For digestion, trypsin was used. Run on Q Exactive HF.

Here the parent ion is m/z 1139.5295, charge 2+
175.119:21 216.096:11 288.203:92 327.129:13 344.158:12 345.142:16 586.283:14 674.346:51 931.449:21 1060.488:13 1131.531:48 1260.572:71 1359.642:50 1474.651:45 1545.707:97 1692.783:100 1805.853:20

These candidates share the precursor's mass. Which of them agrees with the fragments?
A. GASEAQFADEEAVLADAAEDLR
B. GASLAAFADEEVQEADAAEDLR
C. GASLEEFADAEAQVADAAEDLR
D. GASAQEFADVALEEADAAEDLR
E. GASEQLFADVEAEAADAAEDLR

E fits best.

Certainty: high, 99%
Peak assignments: y1+ +R 175.12, y2+ +L 288.20, y6+ 674.35, y9+ +AAD 931.45, y10+ +E 1060.49, y11+ +A 1131.53, y12+ +E 1260.57, y13+ +V 1359.64, y14+ +D 1474.65, y15+ +A 1545.71, y16+ +F 1692.78, y17+ +L 1805.85, b3+ +GAS 216.10, b4+ +E 345.14, b6+ +QL 586.28, b4-H2O+ 327.13